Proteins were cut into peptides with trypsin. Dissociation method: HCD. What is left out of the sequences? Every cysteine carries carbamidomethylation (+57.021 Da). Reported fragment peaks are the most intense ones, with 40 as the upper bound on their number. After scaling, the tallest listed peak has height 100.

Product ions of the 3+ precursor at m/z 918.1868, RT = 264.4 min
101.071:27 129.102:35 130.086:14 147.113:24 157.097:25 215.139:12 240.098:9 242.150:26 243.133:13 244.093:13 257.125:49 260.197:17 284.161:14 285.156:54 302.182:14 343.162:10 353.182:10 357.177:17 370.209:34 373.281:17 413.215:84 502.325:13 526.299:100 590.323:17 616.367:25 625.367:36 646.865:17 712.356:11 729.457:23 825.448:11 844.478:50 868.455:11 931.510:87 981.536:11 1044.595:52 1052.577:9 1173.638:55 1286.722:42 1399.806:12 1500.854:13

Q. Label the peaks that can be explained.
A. 147.113 -> y1+ | 260.197 -> y2+ | 373.281 -> y3+ | 502.325 -> y4+ | 616.367 -> y5+ | 729.457 -> y6+ | 844.478 -> y7+ | 931.510 -> y8+ | 1044.595 -> y9+ | 1173.638 -> y10+ | 1286.722 -> y11+ | 1399.806 -> y12+ | 1500.854 -> y13+ | 157.097 -> b1+ | 285.156 -> b2+ | 413.215 -> b3+ | 526.299 -> b4+ | 625.367 -> b5+ | 868.455 -> b7+ | 981.536 -> b8+ | 1052.577 -> b9+ | 130.086 -> y1-NH3+ | 129.102 -> a1+ | 215.139 -> internal-LT | 242.150 -> internal-QL | 243.133 -> internal-LE | 244.093 -> internal-QD | 257.125 -> internal-QQ | 343.162 -> internal-VQD | 357.177 -> internal-QDI | 370.209 -> internal-QQL | 101.071 -> imm(Q)

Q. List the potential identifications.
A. (+43.01)-IQQLVQDIASLTLLEISDLNELLK (prob. 0.99)

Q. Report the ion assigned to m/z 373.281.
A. m/z 373.281 corresponds to y3+, i.e. the last 3 residues (LLK), charge 1+.

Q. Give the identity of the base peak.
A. The peak at m/z 526.299 is b4+: the first 4 residues (IQQL), charge 1+.

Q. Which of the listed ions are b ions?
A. b1, b2, b3, b4, b5, b7, b8 and b9.